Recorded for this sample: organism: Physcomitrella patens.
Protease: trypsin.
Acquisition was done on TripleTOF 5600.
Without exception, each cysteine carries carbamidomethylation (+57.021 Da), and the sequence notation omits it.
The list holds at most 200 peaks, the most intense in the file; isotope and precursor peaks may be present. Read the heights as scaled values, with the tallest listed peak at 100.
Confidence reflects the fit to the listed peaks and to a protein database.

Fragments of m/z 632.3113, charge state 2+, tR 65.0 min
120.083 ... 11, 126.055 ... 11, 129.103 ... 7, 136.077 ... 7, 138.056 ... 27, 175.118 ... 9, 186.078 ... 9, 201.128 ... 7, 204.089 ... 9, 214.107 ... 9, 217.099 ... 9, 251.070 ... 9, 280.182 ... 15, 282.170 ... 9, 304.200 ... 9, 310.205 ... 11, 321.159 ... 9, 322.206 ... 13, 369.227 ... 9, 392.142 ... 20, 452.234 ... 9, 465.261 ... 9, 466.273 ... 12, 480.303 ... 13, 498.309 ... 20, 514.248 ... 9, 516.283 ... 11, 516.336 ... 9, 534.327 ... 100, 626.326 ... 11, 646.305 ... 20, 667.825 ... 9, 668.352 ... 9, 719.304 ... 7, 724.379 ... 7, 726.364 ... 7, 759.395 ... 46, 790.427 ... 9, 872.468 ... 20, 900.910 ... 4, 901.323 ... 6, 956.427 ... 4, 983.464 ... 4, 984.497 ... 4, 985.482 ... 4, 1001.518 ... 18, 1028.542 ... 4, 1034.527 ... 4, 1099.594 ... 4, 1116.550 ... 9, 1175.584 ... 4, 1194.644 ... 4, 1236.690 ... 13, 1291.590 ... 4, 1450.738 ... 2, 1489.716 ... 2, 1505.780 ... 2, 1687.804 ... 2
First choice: FDEIINELDR [99%]
Theoretical neutral mass: 1262.6143 Da
Mass error: -4.9 ppm
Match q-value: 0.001
Measured neutral mass: 1262.608 Da
Annotated peaks:
y1 +R 175.118
y5 646.305
y6 +I 759.395
y7 +I 872.468
y8 +E 1001.518
y9 +D 1116.550
b3 +FDE 392.142
y4-H2O 514.248
y8-NH3 984.497
imm F 120.083